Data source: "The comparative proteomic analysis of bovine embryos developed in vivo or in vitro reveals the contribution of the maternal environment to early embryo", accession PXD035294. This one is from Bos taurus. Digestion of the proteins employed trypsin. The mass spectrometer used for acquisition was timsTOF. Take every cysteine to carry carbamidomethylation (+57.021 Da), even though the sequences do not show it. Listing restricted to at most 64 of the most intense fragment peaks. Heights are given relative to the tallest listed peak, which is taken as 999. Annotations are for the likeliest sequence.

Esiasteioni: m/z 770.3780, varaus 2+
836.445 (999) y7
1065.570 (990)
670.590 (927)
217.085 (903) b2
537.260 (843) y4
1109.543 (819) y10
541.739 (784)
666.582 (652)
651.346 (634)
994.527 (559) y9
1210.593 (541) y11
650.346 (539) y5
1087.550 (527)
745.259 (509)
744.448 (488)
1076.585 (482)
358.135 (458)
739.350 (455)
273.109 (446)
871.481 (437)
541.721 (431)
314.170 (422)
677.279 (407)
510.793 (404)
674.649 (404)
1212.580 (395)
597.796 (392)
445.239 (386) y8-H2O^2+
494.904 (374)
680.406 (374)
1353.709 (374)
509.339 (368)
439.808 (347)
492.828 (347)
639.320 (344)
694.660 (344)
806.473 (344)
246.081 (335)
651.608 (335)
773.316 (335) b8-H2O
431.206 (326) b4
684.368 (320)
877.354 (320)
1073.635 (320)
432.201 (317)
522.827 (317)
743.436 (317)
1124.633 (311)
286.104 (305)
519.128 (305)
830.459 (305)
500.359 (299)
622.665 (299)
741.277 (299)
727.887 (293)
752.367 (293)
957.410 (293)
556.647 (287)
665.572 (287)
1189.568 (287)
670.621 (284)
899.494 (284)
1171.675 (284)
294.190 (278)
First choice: SELTDSASVLENFK
Confidence in the match: 0.99
Modifications: none
Formula: C66H106N16O26
Monoisotopic mass: 1538.7464 Da
Mass error: -3.2 ppm
Explained intensity: 23%
Bond coverage: 7 of 13
From protein: Striatin (STRN, A0A3Q1MGW7)
Order not fixed by the main ion series: S1-E2, S6-A7, S8-V9, E11-K14